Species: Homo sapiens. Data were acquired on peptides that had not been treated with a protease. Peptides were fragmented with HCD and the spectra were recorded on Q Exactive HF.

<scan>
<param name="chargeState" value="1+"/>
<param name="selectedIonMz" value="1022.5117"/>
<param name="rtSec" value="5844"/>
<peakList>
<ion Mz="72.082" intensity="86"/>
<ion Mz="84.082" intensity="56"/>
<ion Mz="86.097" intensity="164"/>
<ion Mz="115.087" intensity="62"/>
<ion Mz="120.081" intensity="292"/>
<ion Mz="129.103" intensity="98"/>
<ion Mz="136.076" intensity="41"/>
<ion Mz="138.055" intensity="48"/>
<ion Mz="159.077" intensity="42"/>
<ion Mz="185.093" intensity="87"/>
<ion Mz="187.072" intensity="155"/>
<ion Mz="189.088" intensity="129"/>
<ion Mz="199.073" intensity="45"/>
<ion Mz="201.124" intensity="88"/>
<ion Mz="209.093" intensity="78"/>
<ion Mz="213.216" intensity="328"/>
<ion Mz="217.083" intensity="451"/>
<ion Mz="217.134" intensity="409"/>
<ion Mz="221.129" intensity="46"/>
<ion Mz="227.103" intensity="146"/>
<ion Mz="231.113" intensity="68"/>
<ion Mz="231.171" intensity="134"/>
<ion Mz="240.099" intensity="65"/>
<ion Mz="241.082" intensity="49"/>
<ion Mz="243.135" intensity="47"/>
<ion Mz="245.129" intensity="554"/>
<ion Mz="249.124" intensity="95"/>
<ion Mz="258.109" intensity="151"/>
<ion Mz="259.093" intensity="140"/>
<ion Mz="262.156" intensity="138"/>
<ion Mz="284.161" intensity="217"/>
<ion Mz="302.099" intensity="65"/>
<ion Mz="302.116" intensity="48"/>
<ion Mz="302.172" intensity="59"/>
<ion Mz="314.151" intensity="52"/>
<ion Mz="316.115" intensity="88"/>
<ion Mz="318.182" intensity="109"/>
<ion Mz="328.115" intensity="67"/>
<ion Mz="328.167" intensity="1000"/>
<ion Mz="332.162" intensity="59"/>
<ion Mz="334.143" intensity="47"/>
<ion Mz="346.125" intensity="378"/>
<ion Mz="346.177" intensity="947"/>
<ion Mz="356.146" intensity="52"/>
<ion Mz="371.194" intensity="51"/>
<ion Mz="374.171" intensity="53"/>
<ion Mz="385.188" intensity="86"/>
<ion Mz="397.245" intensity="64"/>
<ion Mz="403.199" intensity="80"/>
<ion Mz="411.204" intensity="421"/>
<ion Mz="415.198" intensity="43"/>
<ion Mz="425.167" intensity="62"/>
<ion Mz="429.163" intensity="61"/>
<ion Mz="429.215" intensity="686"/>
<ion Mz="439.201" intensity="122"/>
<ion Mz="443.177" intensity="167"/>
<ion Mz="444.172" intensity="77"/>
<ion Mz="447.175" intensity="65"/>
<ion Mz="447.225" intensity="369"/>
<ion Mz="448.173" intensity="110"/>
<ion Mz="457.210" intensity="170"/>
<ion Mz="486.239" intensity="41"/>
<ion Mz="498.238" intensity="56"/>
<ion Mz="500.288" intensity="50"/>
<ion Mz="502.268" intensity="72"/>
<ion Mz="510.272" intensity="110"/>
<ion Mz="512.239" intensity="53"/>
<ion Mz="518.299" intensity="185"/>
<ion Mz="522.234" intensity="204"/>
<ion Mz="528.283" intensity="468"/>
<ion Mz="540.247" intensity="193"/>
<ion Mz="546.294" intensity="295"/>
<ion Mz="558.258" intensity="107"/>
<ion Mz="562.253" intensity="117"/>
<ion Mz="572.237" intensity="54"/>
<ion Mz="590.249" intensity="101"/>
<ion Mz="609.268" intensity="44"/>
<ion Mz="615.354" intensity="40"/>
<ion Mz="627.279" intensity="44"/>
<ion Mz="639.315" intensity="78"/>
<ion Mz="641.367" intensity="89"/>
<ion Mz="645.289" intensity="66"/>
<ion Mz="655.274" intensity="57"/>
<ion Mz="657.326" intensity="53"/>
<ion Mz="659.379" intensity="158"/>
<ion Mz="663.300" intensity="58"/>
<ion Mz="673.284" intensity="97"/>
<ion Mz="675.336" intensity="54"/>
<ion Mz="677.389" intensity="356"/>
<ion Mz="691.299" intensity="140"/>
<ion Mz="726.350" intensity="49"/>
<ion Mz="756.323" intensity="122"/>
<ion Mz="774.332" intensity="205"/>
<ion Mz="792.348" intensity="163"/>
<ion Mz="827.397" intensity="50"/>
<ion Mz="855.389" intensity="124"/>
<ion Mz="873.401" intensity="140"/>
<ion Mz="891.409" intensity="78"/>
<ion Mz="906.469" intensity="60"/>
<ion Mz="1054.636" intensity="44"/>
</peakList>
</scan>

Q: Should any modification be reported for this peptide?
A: No reportable modification.

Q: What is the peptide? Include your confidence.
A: SEEPFTTVL, 99%

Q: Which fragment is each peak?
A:
ion	m/z
imm V	72.082
imm L/I	86.097
imm F	120.081
a2	189.088
b2	217.083
y2	231.171
int. TTV-H2O	284.161
int. TTV	302.172
int. PFT-H2O	328.167
b3	346.125
int. PFT	346.177
int. EEP	356.146
int. EPF	374.171
b4-H2O	425.167
b4	443.177
int. PFTT	447.225
int. PFTTV	546.294
a5	562.253
b5-H2O	572.237
b5	590.249
y6-H2O	659.379
a6	663.300
b6-H2O	673.284
y6	677.389
b6	691.299
b7-H2O	774.332
b7	792.348
b8-H2O	873.401
b8	891.409

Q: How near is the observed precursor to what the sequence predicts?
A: The m/z should be 1022.5041 in theory, so the error is +7.5 ppm.

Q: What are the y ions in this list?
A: y2 and y6.

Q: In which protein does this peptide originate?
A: Death domain-associated protein 6 (DAXX, Q9UER7), residues 593 to 601.